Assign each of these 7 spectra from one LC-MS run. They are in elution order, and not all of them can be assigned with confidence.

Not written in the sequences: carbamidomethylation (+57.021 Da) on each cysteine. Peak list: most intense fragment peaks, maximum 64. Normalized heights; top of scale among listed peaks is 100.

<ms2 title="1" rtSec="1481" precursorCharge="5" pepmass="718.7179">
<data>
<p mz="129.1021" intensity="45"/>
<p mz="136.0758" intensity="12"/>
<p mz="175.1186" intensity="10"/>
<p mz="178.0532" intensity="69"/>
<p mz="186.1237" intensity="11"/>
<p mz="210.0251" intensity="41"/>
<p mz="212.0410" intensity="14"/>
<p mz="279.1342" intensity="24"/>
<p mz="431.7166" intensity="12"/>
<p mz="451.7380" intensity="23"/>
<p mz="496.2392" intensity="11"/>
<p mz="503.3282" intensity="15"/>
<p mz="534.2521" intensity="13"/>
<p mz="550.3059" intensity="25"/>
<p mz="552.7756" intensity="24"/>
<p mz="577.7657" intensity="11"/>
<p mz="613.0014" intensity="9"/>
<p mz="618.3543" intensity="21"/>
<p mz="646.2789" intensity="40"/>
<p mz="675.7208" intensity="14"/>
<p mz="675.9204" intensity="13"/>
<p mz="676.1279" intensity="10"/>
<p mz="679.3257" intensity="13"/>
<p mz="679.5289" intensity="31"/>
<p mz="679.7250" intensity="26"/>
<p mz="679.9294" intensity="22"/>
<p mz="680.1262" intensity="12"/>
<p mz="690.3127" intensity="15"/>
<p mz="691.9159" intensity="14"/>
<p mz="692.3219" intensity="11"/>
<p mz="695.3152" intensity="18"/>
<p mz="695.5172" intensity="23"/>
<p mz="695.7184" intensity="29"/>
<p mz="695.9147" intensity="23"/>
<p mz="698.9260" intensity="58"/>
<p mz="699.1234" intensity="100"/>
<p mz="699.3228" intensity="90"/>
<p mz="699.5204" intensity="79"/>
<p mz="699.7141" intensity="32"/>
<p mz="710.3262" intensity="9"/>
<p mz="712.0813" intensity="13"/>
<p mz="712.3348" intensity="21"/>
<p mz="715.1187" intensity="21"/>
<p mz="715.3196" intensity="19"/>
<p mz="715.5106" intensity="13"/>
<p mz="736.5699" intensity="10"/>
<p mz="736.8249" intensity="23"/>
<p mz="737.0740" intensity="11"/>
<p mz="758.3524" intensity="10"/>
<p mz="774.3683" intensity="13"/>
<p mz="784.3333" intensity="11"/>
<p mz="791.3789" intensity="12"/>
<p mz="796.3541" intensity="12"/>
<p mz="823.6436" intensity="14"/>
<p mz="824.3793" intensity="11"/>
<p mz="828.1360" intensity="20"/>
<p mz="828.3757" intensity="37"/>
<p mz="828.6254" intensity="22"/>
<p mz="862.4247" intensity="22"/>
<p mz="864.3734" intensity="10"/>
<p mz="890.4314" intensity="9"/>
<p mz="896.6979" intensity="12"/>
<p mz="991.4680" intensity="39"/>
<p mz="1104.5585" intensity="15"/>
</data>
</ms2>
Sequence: no reliable match

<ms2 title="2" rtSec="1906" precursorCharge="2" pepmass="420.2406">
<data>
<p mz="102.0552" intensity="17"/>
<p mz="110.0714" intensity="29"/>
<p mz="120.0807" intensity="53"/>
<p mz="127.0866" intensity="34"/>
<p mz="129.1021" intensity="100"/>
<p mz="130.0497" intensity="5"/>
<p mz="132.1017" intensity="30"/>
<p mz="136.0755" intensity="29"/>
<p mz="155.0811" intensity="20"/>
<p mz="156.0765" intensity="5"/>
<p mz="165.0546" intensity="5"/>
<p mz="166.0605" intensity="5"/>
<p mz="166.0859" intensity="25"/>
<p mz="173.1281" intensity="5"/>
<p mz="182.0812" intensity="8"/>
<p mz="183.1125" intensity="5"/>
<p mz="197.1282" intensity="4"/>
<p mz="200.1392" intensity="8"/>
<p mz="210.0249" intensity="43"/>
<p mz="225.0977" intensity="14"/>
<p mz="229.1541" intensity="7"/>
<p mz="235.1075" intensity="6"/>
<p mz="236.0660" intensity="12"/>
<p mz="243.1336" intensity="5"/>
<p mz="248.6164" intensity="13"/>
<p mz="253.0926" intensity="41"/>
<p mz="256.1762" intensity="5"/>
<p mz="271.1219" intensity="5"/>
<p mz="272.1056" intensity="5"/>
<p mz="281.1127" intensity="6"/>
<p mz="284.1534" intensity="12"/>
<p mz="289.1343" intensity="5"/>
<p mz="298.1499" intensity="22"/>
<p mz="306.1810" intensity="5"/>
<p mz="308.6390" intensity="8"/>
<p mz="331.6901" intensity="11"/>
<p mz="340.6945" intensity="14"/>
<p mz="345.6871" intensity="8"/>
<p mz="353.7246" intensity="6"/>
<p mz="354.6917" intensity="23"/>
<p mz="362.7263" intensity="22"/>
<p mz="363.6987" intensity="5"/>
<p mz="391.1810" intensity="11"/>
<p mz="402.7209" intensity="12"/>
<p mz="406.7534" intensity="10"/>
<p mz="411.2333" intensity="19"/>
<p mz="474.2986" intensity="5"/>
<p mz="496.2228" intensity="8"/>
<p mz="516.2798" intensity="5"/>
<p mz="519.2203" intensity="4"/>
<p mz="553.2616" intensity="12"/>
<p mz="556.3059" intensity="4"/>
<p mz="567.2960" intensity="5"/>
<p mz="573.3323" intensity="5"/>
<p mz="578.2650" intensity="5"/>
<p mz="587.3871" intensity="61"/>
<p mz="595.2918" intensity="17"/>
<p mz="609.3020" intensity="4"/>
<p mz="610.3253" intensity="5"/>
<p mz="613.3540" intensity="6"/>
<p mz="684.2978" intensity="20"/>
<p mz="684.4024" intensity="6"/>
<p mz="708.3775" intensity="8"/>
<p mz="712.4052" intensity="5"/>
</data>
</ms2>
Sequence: DHSRVIL
Certainty: 60%
Could also be: DHSRVLL 30%
The sequence fits with Ile and with Leu.
Fragment matches under the best match: 132.1017 [y1], 587.3871 [y5], 362.7263 [y6²⁺], 253.0926 [b2], 496.2228 [b4], 248.6164 [b4²⁺], 595.2918 [b5], 298.1499 [b5²⁺], 708.3775 [b6], 354.6917 [b6²⁺], 353.7246 [y6-H2O²⁺], 578.2650 [b5-NH3], 345.6871 [b6-H2O²⁺], 225.0977 [a2], 567.2960 [a5], 411.2333 [precursor-H2O²⁺], 110.0714 [immonium H]

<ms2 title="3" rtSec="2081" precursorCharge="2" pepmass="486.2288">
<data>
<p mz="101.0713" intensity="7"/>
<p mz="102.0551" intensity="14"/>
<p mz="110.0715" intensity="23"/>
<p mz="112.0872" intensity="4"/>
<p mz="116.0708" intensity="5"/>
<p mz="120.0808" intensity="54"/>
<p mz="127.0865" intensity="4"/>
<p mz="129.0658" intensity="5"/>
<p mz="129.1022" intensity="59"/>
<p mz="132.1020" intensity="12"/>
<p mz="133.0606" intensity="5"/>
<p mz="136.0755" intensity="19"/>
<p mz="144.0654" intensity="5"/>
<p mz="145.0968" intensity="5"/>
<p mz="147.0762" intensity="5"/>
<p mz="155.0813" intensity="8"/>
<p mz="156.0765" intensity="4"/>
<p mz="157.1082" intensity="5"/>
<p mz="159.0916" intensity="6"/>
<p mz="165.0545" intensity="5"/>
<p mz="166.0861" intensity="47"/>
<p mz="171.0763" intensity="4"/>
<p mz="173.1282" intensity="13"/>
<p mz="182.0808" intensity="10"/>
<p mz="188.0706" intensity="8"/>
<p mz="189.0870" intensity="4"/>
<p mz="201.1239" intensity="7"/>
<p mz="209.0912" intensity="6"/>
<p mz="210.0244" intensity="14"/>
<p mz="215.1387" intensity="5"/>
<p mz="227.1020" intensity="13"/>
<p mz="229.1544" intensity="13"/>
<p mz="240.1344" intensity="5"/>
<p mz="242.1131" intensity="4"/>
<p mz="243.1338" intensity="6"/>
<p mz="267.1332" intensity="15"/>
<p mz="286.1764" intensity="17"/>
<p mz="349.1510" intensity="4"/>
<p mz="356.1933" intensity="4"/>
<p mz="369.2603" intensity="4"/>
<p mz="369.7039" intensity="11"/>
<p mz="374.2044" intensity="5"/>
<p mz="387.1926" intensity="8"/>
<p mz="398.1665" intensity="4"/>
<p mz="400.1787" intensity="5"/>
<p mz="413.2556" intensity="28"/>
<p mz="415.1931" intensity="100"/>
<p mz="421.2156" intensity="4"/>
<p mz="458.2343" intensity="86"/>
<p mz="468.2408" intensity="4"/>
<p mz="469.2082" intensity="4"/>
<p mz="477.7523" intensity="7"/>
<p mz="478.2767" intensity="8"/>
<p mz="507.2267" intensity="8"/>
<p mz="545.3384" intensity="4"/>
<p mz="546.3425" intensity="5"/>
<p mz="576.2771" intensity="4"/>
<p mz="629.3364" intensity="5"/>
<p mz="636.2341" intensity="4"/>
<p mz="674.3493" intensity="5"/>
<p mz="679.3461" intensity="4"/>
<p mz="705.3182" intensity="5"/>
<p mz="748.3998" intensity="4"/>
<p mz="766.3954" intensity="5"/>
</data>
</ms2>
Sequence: SSKAMAETF
Certainty: 60%
Could also be: another sequence or form 40%
Fragment matches: 166.0861 [y1], 267.1332 [y2], 374.2044 [b4], 576.2771 [b6], 705.3182 [b7], 356.1933 [b4-H2O], 147.0762 [a2], 102.0551 [immonium E], 120.0808 [immonium F]

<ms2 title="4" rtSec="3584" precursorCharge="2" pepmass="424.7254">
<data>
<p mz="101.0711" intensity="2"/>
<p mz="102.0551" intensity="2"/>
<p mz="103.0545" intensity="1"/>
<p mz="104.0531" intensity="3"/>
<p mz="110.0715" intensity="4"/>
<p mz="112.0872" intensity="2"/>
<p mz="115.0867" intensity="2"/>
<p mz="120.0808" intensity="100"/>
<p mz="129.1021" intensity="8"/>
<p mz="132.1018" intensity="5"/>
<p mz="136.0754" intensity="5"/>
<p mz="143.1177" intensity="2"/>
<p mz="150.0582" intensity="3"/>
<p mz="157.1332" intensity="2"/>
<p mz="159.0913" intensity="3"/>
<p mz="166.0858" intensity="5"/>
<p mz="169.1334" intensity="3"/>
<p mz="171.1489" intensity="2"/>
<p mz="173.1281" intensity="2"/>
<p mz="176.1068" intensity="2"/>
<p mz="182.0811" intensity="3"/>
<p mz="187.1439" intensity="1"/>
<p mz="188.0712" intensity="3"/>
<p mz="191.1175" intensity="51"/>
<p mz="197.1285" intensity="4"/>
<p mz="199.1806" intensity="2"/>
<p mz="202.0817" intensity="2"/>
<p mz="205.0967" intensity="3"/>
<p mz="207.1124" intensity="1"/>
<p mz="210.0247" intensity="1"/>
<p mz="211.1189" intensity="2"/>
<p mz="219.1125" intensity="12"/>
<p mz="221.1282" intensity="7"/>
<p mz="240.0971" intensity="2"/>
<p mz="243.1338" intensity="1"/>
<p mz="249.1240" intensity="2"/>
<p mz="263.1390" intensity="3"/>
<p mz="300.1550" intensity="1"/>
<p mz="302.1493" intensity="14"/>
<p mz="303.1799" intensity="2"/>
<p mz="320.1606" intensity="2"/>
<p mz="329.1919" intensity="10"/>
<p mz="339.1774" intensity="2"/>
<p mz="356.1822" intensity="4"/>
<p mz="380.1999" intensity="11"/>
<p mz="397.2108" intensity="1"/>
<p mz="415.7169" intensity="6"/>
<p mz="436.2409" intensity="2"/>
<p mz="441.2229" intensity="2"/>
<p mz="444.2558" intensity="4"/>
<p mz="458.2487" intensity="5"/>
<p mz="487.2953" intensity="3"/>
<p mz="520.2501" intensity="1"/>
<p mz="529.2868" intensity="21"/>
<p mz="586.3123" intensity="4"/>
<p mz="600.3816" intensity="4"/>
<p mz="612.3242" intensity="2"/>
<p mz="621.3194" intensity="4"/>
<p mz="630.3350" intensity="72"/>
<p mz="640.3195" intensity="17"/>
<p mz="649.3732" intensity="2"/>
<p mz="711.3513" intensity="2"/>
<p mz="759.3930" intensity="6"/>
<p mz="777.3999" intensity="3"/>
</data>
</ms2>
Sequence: AFTARPW
Certainty: 99%
Fragment matches: 205.0967 [y1], 302.1493 [y2], 458.2487 [y3], 529.2868 [y4], 630.3350 [y5], 777.3999 [y6], 219.1125 [b2], 320.1606 [b3], 441.2229 [y3-NH3], 612.3242 [y5-H2O], 759.3930 [y6-H2O], 380.1999 [y6-H2O²⁺], 191.1175 [a2], 415.7169 [precursor-H2O²⁺], 221.1282 [int(FT-CO)], 249.1240 [int(FT)], 329.1919 [int(TAR)], 112.0872 [immonium R-NH3], 120.0808 [immonium F], 159.0913 [immonium W]

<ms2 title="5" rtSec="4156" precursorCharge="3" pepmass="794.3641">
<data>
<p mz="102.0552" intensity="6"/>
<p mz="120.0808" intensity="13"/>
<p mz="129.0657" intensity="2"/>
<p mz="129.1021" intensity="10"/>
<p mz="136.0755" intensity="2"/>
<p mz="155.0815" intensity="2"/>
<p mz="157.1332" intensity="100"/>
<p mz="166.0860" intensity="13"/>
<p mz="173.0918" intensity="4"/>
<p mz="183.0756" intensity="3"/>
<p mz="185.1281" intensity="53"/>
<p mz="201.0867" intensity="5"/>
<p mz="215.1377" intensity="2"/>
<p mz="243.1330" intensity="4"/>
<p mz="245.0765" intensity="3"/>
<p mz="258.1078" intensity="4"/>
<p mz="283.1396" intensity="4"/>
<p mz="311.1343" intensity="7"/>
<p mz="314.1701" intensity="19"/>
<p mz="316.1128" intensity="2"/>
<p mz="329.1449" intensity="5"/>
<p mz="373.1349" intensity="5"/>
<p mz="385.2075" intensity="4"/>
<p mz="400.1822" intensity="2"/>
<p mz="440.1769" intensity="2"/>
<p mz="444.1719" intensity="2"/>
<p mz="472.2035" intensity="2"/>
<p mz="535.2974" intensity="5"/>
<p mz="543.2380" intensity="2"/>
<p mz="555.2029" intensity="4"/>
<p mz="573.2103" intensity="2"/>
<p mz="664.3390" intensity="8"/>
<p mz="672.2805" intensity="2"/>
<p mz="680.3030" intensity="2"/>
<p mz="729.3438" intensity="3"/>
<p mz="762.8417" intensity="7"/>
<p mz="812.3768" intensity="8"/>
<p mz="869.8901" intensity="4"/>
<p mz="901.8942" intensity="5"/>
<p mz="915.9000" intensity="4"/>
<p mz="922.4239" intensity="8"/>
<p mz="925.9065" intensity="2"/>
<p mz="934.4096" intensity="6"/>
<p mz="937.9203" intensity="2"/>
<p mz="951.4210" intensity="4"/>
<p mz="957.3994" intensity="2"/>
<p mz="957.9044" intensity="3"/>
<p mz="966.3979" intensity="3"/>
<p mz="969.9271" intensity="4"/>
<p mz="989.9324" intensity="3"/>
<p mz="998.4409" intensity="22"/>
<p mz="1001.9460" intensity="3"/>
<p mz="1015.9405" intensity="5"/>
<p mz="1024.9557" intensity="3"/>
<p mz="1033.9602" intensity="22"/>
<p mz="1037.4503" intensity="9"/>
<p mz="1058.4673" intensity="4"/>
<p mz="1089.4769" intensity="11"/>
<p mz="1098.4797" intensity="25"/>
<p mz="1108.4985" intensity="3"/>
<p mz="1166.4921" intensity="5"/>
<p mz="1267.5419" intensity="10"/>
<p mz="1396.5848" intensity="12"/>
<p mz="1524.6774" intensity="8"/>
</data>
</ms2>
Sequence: unidentified

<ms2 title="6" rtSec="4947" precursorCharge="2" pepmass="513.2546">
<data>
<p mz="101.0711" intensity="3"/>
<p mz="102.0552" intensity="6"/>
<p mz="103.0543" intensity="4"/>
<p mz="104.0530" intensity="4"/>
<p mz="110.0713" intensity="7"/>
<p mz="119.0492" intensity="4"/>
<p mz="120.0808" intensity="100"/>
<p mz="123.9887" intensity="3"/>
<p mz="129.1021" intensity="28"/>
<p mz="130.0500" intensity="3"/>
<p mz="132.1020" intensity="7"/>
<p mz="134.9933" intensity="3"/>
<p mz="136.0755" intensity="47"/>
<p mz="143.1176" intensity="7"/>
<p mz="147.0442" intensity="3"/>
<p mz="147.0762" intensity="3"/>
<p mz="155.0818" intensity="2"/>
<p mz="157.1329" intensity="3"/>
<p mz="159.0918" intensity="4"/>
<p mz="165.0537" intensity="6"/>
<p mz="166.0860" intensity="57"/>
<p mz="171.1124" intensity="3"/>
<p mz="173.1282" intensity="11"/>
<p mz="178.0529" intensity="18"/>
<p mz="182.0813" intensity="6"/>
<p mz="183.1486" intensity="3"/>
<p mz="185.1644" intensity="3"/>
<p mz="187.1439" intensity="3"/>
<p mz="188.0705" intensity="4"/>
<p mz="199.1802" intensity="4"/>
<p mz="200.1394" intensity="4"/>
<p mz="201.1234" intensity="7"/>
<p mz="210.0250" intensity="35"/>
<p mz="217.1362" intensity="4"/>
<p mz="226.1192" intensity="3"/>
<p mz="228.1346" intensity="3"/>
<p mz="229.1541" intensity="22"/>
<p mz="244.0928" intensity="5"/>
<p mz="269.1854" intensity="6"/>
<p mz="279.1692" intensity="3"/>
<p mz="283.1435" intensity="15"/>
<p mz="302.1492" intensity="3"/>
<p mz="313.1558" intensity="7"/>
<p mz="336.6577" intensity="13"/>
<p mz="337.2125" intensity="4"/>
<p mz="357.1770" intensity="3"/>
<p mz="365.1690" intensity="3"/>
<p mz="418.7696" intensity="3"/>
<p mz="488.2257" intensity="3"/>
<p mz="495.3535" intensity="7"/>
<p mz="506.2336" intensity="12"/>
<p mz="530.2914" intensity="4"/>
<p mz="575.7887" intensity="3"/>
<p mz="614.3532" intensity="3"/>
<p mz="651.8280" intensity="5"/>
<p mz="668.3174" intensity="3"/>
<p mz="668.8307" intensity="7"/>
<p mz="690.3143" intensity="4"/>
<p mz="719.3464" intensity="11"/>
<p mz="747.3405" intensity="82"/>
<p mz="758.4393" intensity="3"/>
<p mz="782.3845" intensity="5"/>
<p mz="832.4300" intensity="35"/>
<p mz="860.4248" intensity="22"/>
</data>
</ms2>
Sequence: no reliable match

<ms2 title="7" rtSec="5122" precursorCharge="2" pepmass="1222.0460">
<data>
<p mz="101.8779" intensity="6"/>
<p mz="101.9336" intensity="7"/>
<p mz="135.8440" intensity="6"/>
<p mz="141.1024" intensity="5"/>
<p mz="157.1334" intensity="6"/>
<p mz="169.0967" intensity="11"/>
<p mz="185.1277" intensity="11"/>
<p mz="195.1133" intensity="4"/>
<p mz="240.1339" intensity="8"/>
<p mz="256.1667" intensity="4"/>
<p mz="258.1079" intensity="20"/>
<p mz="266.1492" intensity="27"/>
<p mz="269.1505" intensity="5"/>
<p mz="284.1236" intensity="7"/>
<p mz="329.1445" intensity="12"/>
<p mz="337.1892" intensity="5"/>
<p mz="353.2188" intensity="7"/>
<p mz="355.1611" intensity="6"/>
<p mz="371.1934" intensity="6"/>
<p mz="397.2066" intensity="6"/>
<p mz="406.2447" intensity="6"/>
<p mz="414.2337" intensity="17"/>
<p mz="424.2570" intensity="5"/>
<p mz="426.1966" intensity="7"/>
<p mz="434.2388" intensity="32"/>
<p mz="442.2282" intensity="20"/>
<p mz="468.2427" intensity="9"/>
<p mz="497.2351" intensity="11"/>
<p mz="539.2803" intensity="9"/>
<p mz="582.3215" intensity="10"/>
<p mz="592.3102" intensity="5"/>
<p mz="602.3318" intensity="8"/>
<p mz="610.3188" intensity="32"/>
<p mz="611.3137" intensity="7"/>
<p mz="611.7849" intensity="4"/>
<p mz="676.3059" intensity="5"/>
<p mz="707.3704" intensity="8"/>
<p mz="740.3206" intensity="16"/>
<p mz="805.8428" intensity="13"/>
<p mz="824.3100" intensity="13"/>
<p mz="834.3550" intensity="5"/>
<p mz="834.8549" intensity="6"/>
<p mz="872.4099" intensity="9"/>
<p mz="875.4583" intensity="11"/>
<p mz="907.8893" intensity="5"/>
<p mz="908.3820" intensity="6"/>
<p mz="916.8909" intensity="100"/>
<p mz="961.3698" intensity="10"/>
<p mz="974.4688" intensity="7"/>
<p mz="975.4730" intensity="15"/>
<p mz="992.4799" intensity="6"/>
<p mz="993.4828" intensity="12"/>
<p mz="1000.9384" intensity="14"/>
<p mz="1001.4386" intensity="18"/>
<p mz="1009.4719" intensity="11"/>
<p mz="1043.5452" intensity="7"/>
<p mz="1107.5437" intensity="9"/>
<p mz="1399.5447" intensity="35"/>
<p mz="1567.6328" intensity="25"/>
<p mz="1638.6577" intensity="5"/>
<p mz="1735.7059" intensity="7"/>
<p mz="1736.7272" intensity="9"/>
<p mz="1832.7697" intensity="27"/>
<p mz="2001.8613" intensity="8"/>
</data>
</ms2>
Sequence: no confident match

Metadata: The sample is from Homo sapiens. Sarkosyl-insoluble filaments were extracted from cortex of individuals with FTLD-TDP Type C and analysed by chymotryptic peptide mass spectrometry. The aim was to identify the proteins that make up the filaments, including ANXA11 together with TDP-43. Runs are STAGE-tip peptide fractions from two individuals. Conditions of this sample: material: prefrontal cortex, sarkosyl-insoluble filament extract; clinical group: FTLD-TDP type C; extract: sarkosyl-insoluble, chymotrypsin digest; fraction: 1. Digest: chymotrypsin. Peptides were fragmented with HCD and the spectra were recorded on Q Exactive Plus.